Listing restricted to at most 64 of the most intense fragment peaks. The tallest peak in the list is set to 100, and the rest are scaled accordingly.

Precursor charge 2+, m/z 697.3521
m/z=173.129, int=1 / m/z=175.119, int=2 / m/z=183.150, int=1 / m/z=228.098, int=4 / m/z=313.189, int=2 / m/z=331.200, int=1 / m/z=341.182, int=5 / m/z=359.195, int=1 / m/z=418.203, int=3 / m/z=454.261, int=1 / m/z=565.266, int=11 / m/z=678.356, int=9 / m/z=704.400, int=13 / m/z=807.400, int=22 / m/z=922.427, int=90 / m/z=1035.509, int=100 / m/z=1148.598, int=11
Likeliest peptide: ASSIIDELFQDR
Match probability: 0.99
Chemical formula: C60H96N16O22 | Calculated monoisotopic mass: 1392.6885 Da | Cleavages seen: 8 of 11 | Protein: Clusterin (CLU, P10909) | Protein positions: 183-194 | Taxon: Homo sapiens
What each peak is: y1 175.119, y3 418.203, y4 565.266, y5 678.356, y6 807.400, y7 922.427, y8 1035.509, y9 1148.598, b4 359.195, b3-H2O 228.098, b4-H2O 341.182, b5-H2O 454.261, a4 331.200

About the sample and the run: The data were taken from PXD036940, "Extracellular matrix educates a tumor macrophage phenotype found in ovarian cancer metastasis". The sample was taken from Homo sapiens. The sample: clinical group: ovarian cancer metastasis; extract: ECM enrichment, urea solubilization, trypsin digest. Peptides were produced with trypsin as the protease. The spectra were recorded on Q Exactive.